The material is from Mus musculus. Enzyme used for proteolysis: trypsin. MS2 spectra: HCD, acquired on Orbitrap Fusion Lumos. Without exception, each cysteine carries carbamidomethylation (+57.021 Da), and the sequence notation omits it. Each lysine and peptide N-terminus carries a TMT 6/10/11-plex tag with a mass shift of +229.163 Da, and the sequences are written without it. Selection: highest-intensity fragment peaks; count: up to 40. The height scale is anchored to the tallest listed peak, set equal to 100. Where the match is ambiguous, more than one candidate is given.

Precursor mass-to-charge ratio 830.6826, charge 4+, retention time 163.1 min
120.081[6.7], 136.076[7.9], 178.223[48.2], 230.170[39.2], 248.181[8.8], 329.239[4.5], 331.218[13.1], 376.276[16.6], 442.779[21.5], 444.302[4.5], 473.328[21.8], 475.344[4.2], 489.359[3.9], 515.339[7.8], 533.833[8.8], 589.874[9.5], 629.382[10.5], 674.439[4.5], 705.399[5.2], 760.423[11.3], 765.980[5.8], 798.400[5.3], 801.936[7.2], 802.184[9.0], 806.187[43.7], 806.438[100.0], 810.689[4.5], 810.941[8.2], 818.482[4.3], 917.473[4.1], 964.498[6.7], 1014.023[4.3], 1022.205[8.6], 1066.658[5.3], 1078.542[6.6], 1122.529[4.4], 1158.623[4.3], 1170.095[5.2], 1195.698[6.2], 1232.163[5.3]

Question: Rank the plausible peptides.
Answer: TIANMFGSCEKETVELS(+79.97)PTGRPK
Probability correct: 98%

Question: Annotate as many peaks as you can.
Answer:
m/z 376.276: y1
m/z 473.328: y2
m/z 442.779: y6++
m/z 331.218: b1
m/z 444.302: b2
m/z 515.339: b3
m/z 629.382: b4
m/z 760.423: b5
m/z 1014.023: b14++
m/z 1078.542: b15++
m/z 1066.658: y8-H3PO4
m/z 533.833: y8-H3PO4++
m/z 1195.698: y9-H3PO4
m/z 1170.095: y16-NH3++
m/z 806.187: p-H3PO4++++
m/z 120.081: imm F
m/z 230.170: intact tag
m/z 806.438: p-H3PO4++++ isotope

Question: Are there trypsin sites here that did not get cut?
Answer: No cut occurred after K11, so the count is 1.

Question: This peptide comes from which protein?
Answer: Lymphocyte-specific helicase (Hells, Q60848), residues 470 to 492.